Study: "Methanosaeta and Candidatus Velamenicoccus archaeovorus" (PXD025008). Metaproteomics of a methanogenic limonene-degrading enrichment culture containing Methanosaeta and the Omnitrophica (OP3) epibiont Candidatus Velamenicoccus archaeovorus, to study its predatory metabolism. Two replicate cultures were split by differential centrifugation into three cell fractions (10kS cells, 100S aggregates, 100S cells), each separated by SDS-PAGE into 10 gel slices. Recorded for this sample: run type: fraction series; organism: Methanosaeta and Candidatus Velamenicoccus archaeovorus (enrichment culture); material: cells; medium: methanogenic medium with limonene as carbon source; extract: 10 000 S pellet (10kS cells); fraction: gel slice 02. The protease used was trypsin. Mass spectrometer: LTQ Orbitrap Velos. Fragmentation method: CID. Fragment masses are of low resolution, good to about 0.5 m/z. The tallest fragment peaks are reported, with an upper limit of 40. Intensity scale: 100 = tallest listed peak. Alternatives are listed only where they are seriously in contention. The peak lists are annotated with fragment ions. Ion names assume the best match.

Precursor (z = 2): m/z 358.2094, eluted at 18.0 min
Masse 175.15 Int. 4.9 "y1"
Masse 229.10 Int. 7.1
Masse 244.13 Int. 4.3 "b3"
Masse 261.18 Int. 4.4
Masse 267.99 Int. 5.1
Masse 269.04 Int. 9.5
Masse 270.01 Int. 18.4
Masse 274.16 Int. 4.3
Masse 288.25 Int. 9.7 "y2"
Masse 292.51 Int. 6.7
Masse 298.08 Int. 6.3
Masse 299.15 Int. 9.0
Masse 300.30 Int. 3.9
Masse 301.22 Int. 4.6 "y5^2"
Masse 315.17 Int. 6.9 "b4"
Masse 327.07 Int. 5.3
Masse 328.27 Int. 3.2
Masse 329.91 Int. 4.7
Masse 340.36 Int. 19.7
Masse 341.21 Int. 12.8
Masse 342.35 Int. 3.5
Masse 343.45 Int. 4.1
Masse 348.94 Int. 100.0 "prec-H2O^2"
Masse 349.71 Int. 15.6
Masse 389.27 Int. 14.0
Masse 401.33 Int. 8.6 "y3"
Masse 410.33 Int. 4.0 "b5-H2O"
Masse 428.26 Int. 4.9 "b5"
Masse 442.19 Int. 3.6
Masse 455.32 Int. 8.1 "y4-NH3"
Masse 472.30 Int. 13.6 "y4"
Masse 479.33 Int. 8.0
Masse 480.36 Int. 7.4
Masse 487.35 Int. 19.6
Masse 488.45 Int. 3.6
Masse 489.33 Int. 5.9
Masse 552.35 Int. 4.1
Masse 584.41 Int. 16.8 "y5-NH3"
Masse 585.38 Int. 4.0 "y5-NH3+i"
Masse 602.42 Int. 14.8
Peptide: GGEALIR (very strong)
Formula: C30H54N10O10
Monoisotopic mass: 714.4024 Da
Matched intensity: 46%
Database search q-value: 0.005
Order not shown by the fragments: none